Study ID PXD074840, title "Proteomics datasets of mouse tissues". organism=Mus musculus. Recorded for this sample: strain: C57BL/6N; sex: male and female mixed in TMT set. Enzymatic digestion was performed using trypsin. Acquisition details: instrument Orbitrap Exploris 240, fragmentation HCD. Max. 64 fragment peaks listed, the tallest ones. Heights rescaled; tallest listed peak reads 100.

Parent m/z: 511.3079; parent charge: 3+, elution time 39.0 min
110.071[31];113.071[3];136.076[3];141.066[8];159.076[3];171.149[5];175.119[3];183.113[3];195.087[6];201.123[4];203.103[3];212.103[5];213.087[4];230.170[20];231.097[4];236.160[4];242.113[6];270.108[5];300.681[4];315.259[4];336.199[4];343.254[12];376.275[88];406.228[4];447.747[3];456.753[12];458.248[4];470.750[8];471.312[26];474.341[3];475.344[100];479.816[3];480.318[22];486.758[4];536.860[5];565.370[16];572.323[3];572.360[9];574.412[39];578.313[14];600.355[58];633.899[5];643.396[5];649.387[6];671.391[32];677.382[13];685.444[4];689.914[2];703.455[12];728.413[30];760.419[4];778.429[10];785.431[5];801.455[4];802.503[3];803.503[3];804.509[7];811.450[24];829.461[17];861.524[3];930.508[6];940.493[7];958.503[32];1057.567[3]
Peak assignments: {"y1": 376.275, "y2": 475.344, "y3": 574.412, "y4": 703.455, "y5": 804.509, "y6": 861.524, "b1": 343.254, "b2": 471.312, "b3": 600.355, "b4": 671.391, "b5": 728.413, "b6": 829.461, "b7": 958.503, "b8": 1057.567, "y4-H2O": 685.444, "b6-H2O": 811.450, "b7-H2O": 940.493, "a1": 315.259, "a3": 572.360, "a4": 643.396, "a7": 930.508, "internal-GT-H2O": 141.066, "internal-GT": 159.076, "internal-TE-CO": 203.103, "internal-TE-H2O": 213.087, "internal-TE": 231.097, "cleaved tag": 230.170}
Putative peptide: [TMT6plex]-IQEAGTEVVK[TMT6plex], probability 99%
Modifications: a TMT 6/10/11-plex tag on the N-terminus and a TMT 6/10/11-plex tag on K10; Molecular formula: C62[13C]8H120N14[15N]2O21; Matched intensity: 70%; Protein match: Malate dehydrogenase, mitochondrial (Mdh2, P08249)